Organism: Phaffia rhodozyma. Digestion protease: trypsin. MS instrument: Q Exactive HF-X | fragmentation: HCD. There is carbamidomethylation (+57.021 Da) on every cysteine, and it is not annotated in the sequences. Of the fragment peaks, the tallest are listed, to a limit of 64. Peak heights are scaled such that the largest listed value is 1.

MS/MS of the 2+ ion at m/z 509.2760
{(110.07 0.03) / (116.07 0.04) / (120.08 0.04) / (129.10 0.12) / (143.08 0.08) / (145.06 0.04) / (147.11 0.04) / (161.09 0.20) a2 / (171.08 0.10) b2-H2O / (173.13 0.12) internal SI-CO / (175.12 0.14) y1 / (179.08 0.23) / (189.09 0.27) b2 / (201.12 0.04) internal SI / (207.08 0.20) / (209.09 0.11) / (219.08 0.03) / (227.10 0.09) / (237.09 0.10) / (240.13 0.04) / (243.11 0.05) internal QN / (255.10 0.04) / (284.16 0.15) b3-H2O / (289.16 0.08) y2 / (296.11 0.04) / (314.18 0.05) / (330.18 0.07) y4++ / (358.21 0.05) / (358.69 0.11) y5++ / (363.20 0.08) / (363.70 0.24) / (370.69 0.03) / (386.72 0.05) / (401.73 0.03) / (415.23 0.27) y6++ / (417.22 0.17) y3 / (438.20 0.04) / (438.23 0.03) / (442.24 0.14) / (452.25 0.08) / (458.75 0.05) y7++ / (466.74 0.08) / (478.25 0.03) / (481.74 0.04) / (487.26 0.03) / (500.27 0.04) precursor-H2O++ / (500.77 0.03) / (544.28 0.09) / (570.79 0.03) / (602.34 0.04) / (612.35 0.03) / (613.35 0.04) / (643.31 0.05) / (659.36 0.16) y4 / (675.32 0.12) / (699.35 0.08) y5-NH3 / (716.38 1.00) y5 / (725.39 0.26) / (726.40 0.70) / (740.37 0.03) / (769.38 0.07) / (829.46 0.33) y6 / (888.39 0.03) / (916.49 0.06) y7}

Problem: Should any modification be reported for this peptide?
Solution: Yes, the peptide is modified: a diglycine remnant of ubiquitin on K5.

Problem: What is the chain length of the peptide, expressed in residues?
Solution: Its length is 8 residues.

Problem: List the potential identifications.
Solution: TSIGK[GG]QNR, 99%

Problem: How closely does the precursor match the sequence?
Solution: From the calculated m/z, 509.2754, an error of +1.1 ppm follows.

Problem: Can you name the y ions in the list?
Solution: y1, y2, y3, y4, y5, y6 and y7.